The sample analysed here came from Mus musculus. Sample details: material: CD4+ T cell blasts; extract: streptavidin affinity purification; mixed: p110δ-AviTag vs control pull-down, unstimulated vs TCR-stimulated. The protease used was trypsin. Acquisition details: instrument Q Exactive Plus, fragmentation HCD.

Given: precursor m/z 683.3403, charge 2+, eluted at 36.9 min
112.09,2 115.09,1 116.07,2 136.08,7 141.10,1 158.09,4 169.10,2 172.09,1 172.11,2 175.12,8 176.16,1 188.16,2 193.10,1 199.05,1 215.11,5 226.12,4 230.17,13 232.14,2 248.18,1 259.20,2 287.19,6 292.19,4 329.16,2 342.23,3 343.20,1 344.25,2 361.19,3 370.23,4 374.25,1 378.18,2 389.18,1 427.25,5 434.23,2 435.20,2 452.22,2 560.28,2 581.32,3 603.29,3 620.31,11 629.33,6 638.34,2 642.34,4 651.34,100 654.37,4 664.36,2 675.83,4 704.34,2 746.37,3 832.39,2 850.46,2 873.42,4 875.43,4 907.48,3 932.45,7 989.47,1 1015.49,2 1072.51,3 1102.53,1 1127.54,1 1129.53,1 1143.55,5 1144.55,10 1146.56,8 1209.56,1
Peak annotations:
| m/z | ion |
|---|---|
| 175.12 | y1 |
| 232.14 | y2 |
| 452.22 | y4 |
| 620.31 | y6 |
| 361.19 | y7(2+) |
| 875.43 | y9 |
| 932.45 | y10 |
| 287.19 | b1 |
| 434.23 | b2 |
| 746.37 | b6 |
| 158.09 | y1-17 |
| 215.11 | y2-17 |
| 378.18 | y3-17 |
| 435.20 | y4-17 |
| 603.29 | y6-17 |
| 704.34 | y7-17 |
| 1015.49 | y11-64 |
| 370.23 | b2-64 |
| 427.25 | b3-64 |
| 581.32 | b5-64 |
| 850.46 | b8-64 |
| 907.48 | b9-64 |
| 259.20 | a1 |
| 651.34 | p-64(2+) |
| 226.12 | internal PAG |
| 389.18 | internal PAGY |
| 112.09 | R-17 immonium |
| 136.08 | Y immonium |
| 230.17 | tag ion |
ID: [TMT6plex]-GM[Oxidation]GPGTPAGYGR (prob. 0.99)
Modifications: a TMT 6/10/11-plex tag on the N-terminus and oxidation on M2
Chemical formula: C55[13C]4H93N16[15N]O18S
Calculated mass: 1364.6710 Da
Cleavages seen: 8 of 11
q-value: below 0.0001
Stretches of unproven order: P4-G5, P7-A8, G9-Y10